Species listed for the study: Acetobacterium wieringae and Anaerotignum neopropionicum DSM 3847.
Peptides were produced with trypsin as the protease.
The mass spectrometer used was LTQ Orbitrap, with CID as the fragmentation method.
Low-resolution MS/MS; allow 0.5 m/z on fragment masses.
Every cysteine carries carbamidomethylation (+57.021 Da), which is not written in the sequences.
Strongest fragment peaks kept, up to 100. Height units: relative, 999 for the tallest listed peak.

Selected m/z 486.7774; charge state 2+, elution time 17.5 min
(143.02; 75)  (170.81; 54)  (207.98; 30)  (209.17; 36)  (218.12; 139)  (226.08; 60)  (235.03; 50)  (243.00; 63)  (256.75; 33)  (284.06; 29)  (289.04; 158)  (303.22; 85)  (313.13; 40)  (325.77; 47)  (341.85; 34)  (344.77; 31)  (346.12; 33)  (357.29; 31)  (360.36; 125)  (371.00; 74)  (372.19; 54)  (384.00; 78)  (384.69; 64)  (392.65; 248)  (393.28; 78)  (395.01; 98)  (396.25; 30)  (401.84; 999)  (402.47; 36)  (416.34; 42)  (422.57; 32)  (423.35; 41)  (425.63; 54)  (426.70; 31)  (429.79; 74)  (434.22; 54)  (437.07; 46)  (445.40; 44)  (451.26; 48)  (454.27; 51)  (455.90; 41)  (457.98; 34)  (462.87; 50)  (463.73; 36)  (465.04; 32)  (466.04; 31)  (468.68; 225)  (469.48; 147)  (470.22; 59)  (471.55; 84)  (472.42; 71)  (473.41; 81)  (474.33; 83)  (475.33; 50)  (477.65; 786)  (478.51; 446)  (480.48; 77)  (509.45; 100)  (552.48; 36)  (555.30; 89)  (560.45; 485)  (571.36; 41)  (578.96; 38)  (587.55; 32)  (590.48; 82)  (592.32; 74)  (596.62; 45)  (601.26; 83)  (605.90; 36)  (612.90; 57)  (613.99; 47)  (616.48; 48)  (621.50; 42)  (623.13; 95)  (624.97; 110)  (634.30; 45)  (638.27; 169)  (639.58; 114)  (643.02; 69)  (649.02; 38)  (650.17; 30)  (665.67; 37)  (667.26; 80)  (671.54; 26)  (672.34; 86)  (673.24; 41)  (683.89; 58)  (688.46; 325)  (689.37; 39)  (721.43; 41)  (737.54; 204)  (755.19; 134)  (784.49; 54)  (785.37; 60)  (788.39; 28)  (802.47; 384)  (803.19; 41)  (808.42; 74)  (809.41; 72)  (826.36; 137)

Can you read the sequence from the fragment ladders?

Precursor at m/z 486.7774 and 2+, hence neutral mass 971.540 Da.

In the y series, reading runs from the C-terminus and begins at water plus a proton (19.018):
y2 218.12: +199.10 = a mass that would fit A + K/Q
y3 289.04: +70.92 = A
y4 360.36: +71.32 = A
y5 473.41: +113.05 = L/I
y6 560.45: +87.04 = S
y7 688.46: +128.01 = K/Q
y8 802.47: +114.01 = N
Gap between the last y ion and the whole peptide (MH+): 170.08 = a mass that would fit A + V, or G + L/I

Putting the steps together: <170.08>N(K/Q)SLAA<199.10>. This is not a full sequence. I and L are not distinguished.

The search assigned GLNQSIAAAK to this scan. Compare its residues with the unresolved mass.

GL weighs 170.106, for the gap of 170.08.
AK weighs 199.132, for the gap of 199.10.
The peptide's calculated mass is 971.540 Da.

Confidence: 0.99
Assignments:
- y8++, 401.84
- p-H2O++, 477.65
- y6+, 560.45
- y8+, 802.47
- y7+, 688.46
- b8-H2O+, 737.54
- y3+, 289.04
- y2+, 218.12
- b9+, 826.36
- y4+, 360.36
- b4-H2O+, 395.01
- y5+, 473.41
- b9-H2O+, 808.42
- y7+ 13C, 689.37